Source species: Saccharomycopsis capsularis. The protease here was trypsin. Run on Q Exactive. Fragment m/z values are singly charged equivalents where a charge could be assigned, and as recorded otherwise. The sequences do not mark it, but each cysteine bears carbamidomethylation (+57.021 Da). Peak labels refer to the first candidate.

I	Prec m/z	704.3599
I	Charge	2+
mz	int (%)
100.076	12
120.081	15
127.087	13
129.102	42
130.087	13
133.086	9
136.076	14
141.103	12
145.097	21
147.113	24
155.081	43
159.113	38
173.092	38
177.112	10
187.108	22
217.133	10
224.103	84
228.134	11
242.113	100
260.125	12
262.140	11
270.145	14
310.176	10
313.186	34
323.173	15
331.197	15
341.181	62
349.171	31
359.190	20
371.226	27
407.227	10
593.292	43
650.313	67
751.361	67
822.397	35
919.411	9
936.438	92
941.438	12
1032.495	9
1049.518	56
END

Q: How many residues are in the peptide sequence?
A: Length: 14 residues.

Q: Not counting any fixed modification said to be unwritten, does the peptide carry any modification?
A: The answer is no.

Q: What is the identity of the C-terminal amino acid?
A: Lysine [K].

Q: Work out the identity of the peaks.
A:
y1+ 147.113
y2+ 262.140
y3+ 349.171
y5+ 593.292
y6+ 650.313
y7+ 751.361
y8+ 822.397
y9+ 936.438
y10+ 1049.518
b2+ 173.092
b3+ 260.125
b4+ 359.190
y1-H2O+ 129.102
y1-NH3+ 130.087
y9-NH3+ 919.411
y10-NH3+ 1032.495
b2-H2O+ 155.081
b3-H2O+ 242.113
b4-H2O+ 341.181
a2+ 145.097
a4+ 331.197
internal SV-CO 159.113
internal SV 187.108
internal IN 228.134
imm. F 120.081

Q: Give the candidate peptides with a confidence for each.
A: ATSVINATGPFSDK
Match probability: 99%

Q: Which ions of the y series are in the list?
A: y1, y2, y3, y5, y6, y7, y8, y9 and y10.